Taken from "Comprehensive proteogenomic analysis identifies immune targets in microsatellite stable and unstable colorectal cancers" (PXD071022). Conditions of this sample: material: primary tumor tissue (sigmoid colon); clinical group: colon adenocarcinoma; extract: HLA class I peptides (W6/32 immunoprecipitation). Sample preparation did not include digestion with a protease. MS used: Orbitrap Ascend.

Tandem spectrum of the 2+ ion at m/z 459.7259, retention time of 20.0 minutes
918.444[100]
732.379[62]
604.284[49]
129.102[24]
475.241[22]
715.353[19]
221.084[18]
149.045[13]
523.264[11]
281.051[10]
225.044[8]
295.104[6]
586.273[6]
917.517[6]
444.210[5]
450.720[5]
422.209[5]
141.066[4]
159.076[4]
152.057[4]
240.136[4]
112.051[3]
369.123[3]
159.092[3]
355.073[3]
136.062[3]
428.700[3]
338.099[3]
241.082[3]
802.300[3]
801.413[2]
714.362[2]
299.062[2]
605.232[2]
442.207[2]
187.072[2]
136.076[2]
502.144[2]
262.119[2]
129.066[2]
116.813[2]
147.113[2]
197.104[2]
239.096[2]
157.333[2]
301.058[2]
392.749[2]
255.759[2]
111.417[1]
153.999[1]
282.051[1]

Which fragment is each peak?
ion	m/z
y2 +GW	262.119
y4 +GR	475.241
y5 +E	604.284
y6 +K	732.379
b2 +GE	187.072
b4 +KE	444.210
y5-H2O	586.273
y6-NH3	715.353
y7-H2O 2+	422.209
a2	159.076
precursor-H2O 2+	450.720
precursor	918.444
imm. W	159.092

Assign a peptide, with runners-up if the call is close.
GEKEGRGW
Match confidence: 0.95

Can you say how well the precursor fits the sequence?
Computed m/z 459.7250, giving +1.9 ppm error.

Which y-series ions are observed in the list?
y2, y4, y5 and y6.